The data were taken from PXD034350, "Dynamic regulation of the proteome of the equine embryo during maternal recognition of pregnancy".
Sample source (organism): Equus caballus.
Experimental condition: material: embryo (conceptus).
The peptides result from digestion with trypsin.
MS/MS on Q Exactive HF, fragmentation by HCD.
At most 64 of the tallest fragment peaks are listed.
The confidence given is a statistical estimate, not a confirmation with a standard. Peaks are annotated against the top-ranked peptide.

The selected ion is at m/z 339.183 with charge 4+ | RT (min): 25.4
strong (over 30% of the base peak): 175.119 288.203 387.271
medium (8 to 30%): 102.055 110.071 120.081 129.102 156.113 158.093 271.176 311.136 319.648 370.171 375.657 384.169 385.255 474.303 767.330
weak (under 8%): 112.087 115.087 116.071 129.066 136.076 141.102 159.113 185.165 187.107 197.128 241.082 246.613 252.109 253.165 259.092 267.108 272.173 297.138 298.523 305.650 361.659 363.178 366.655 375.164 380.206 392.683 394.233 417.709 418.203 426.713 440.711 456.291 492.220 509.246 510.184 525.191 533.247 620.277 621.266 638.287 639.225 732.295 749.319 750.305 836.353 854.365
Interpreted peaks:
m/z 288.203: y2
m/z 175.119: y1
m/z 387.271: y3
m/z 384.169: b6++
m/z 474.303: y4
m/z 271.176: y2-NH3
m/z 767.330: b6
m/z 102.055: immonium E
m/z 375.657: b6-NH3++
m/z 319.648: b5++
m/z 158.093: y1-NH3
m/z 311.136: b5-NH3++
m/z 110.071: immonium H
m/z 159.113: internal SV-CO
m/z 375.164: b6-H2O++
m/z 750.305: b6-NH3
m/z 252.109: internal NH
m/z 638.287: b5
m/z 241.082: internal EE-H2O
m/z 440.711: b7++
m/z 456.291: y4-H2O
m/z 621.266: b5-NH3
m/z 380.206: b3
m/z 525.191: internal HEEE
m/z 749.319: b6-H2O
m/z 620.277: b5-H2O
m/z 363.178: b3-NH3
m/z 267.108: internal HE
m/z 259.092: internal EE
m/z 187.107: internal SV
m/z 246.613: b4-NH3++
m/z 112.087: immonium R-NH3
m/z 492.220: b4-NH3
m/z 509.246: b4
Proposed sequence: KNHEEEISVLR
Estimated confidence: very high, 99%
Modified residues: none; Share of listed intensity explained: 73%; Protein: Keratin, type I cytoskeletal 19 (A0A3Q2L5E0); Protein positions: 216-226; Observed mass: 1352.703 Da; Order not fixed by the main ion series: K1-H3